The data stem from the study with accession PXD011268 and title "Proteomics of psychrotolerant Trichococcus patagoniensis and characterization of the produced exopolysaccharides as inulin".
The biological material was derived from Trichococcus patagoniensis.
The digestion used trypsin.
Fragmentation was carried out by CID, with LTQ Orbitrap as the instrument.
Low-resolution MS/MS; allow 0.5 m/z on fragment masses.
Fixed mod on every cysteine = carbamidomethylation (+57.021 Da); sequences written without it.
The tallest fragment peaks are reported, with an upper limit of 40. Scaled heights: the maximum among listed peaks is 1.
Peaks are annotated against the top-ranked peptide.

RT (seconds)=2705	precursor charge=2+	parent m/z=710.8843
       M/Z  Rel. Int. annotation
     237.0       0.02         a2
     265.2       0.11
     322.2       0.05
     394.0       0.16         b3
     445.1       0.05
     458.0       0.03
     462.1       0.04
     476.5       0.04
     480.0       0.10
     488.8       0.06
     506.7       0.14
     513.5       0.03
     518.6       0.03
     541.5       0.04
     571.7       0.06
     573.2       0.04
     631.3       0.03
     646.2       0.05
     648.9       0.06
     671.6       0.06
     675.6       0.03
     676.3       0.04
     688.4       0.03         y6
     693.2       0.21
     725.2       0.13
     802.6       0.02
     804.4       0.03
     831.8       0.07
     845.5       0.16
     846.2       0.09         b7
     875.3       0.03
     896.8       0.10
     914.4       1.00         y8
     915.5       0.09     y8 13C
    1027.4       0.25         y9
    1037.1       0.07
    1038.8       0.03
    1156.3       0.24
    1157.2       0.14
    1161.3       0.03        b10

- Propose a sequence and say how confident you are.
  TYELPELVESLK, probability 0.99

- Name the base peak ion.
  m/z 914.4 corresponds to y8, i.e. the last 8 residues (PELVESLK), charge 1+.

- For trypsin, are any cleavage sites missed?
  Missed cleavages: none.

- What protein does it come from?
  NAD kinase (nadK, A0A2T5IR05), residues 80 to 91.

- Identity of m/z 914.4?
  You are looking at y8 at m/z 914.4, which corresponds to the last 8 residues (PELVESLK), charge 1+.